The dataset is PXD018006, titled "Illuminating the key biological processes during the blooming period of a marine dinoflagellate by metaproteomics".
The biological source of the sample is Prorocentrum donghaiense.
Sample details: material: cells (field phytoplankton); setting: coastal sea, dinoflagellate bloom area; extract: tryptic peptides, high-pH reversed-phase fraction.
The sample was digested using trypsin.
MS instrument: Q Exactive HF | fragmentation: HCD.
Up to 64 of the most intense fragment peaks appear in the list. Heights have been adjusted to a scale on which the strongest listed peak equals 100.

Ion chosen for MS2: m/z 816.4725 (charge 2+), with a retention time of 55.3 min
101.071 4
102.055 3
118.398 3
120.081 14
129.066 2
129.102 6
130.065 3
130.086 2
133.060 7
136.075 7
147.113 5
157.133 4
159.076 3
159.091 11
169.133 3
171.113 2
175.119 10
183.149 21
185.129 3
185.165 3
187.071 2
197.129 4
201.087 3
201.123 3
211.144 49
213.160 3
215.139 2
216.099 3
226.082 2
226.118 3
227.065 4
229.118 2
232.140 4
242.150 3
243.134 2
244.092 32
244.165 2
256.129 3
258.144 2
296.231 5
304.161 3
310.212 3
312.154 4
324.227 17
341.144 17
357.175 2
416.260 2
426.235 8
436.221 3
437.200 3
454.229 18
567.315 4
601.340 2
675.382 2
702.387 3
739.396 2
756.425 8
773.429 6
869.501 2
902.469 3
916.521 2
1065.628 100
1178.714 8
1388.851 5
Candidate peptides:
#1 DQPLIPVLPLLEER (confidence 99%)
Protein: Exocyst complex component Sec8 (PCOR1329_LOCUS32712, A0ABN9SUI2)
Protein positions: 268-281
Observed mass: 1630.930 Da
Residues the ladder does not order: D1-Q2, P6-V7, P9-E12
Ion assignments:
  175.119 y1
  304.161 y2
  756.425 y6
  869.501 y7
  1065.628 y9
  1178.714 y10
  1388.851 y12
  244.092 b2
  341.144 b3
  454.229 b4
  567.315 b5
  739.396 y6-NH3
  226.082 b2-H2O
  227.065 b2-NH3
  436.221 b4-H2O
  437.200 b4-NH3
  216.099 a2
  426.235 a4
  169.133 int PV-CO
  183.149 int PL-CO
  185.165 int VL-CO
  197.129 int PV
  211.144 int PL
  213.160 int VL
  215.139 int LE-CO
  226.118 int QP
  243.134 int LE
  310.212 int IPV
  324.227 int PLI
  101.071 Imm-Q
  102.055 Imm-E